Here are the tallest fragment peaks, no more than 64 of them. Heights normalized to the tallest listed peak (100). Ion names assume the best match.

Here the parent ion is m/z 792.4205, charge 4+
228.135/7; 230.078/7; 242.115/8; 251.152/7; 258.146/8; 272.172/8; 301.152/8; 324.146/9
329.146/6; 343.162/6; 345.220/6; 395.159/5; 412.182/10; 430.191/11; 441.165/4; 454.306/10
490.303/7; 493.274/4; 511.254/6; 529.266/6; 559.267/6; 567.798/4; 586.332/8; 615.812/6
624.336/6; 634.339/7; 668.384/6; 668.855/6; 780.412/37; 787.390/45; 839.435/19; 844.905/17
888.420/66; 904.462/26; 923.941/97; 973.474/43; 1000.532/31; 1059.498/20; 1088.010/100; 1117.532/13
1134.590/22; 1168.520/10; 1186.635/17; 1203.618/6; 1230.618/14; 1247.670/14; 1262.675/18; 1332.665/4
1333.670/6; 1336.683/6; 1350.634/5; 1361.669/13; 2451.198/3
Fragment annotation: 780.412: y6, 1336.683: y12, 668.855: y12 2+, 839.435: y16 2+, 490.303: b4, 904.462: b8, 1134.590: b10 +VM, 567.798: b10 2+, 1247.670: b11 +L, 624.336: b11 2+, 258.146: y2-H2O, 529.266: y4-NH3, 493.274: b9-H2O 2+
Hits:
#1 KFITPESTVMLLEAQAATGGIIDPHRNEK: 0.90
Modified residues: none
Calculated mass: 3165.6492 Da
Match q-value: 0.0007
Neutral mass: 3165.653 Da
Residues whose order the peaks leave open: K1-T4, P5-T8, V9-M10, L12-E13, A14-A17, T18-D23, P24-K29

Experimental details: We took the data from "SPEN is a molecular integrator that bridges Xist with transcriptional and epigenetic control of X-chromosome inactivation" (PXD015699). The biological source of the sample is Mus musculus. Experimental condition: material: nuclear extract; extract: GFP-trap immunoprecipitate. Proteins were subjected to digestion with trypsin. Instrument: Q Exactive HF-X, HCD.